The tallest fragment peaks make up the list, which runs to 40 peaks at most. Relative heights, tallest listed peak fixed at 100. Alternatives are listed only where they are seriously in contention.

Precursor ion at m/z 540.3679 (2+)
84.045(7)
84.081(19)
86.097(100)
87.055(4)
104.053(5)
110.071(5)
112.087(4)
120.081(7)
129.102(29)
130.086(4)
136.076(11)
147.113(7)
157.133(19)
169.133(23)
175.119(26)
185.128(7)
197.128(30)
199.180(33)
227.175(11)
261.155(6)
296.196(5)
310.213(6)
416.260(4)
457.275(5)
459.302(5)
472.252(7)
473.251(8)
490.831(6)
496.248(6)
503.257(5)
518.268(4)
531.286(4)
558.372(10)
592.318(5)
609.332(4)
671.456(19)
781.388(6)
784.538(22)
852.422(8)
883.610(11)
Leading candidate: VPVLLVVGKR
Match probability: 99%
Elemental formula: C51H94N14O11; Measured neutral mass: 1078.721 Da; Stretches of unproven order: V7-K9
Annotation:
y1 +R: 175.119
y4 +VGK: 459.302
y5 +V: 558.372
y6 +L: 671.456
y7 +L: 784.538
y8 +V: 883.610
y9++ +P: 490.831
b2 +VP: 197.128
b3 +V: 296.196
a2: 169.133
int LL-CO: 199.180
int LL: 227.175
int PVL: 310.213
imm K-NH3: 84.081
imm L/I: 86.097
imm R-NH3: 112.087

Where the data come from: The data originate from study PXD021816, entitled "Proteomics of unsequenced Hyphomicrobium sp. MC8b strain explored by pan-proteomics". Sample organism: Hyphomicrobium sp. MC8b. Experimental condition: strain: MC8b; material: cells; medium: mineral minimal medium; time: exponential phase; genome: PRJEB40967. Proteins were cut into peptides with trypsin. The instrument in this experiment was Q Exactive HF.